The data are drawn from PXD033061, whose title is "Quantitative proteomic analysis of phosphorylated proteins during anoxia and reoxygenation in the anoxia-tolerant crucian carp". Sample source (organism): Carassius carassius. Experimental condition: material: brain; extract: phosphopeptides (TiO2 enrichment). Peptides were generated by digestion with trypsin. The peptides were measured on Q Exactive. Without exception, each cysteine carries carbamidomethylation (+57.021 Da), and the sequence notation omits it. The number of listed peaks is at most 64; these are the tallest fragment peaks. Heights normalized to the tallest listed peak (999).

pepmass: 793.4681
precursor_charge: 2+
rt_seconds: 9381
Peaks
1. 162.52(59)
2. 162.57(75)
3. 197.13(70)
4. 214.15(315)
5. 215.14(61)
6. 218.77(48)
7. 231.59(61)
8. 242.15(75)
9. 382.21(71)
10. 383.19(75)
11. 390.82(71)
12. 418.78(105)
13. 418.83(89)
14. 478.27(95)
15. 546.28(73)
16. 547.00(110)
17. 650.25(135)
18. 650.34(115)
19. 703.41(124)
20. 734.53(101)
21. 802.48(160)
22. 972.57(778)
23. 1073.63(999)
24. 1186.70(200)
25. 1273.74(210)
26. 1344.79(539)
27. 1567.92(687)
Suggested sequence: QIASLTGLVQSVLTR, secure, 99%
Molecular formula: C69H124N20O22
Calculated monoisotopic mass: 1584.9199 Da
Share of listed intensity explained: 67%
Bonds covered: 7 of 14
Peak labels: 703.41 y6 | 802.48 y7 | 972.57 y9 | 1073.63 y10 | 1186.70 y11 | 1273.74 y12 | 1344.79 y13 | 242.15 b2 | 382.21 b4-18 | 383.19 b4-17 | 214.15 a2 | 197.13 internal LT-18 | 215.14 internal LT